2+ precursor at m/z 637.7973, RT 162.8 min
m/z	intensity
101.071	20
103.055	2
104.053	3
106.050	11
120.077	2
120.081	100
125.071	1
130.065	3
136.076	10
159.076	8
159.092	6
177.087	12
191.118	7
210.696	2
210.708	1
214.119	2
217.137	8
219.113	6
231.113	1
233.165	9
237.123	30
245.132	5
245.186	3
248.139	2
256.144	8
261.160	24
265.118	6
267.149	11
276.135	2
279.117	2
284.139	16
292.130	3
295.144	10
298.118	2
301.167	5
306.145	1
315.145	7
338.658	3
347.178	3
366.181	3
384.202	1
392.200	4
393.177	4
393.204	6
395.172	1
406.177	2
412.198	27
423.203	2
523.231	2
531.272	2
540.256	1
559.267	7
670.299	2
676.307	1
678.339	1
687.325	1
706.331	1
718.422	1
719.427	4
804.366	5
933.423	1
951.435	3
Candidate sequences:
1. TYQPWQFFAS (0.99)
Modifications: none | Formula: C63H79N13O16 | Precursor mass error: +2.6 ppm | Backbone bonds with an ion: 7 of 9 | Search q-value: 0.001 | Taxon: Homo sapiens | Neutral mass: 1273.580 Da | Cleavage: one end was not made by the enzyme
Peak annotations: y1 at 106.050; y2 at 177.087; b2 at 265.118; b3 at 393.177; b5 at 676.307; b6 at 804.366; b7 at 951.435; y2-18 at 159.076; y3-18 at 306.145; b7-18 at 933.423; a2 at 237.123; int FA-28 at 191.118; int FA at 219.113; int QF-28 at 248.139; int PW-28 at 256.144; int FF-28 at 267.149; int QF at 276.135; int PW at 284.139; int YQ at 292.130; int FF at 295.144; int WQ at 315.145; int FFA at 366.181; int QPW at 412.198; int QFF at 423.203; int QPWQ at 540.256; int PWQF at 559.267; int PWQFF at 706.331; immonium Q at 101.071; immonium F at 120.081; immonium Y at 136.076; immonium W at 159.092

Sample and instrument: Sample species: Homo sapiens. The sample: material: brain microvessels; extract: tryptic peptides (FASP). Digested with trypsin. Fragmentation: HCD; instrument: Q Exactive HF.